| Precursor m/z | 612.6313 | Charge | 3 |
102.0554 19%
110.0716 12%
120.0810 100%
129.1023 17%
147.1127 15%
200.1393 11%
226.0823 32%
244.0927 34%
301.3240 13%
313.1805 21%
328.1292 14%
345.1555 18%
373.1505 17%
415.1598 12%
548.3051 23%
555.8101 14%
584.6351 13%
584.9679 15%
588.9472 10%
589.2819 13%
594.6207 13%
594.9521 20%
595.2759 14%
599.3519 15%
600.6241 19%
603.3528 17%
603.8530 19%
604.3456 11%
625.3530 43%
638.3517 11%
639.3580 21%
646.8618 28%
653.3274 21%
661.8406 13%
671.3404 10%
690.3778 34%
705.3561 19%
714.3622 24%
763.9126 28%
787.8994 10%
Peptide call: ENFSC(+31.99)LTRLDHNRAK
Reliability: 0.40
Measured neutral mass: 1834.872 Da
Peak labels:
y1: 147.1127
y5: 625.3530
y5^2+: 313.1805
y9^2+: 555.8101
b2: 244.0927
y1-18: 129.1023
y2-18: 200.1393
y10-18^2+: 603.3528
y11-17^2+: 671.3404
y12-18^2+: 714.3622
y13-18^2+: 787.8994
b2-18: 226.0823
b3-18: 373.1505
a1: 102.0554
Imm-H: 110.0716
Imm-F: 120.0810
y10-18^2+ M+1: 603.8530

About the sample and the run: Derived from Mus musculus. Conditions of this sample: strain: C57BL/10J; extract: SDS lysate, MED FASP LysC and trypsin digest. enzyme=trypsin. Setup: Q Exactive HF, HCD.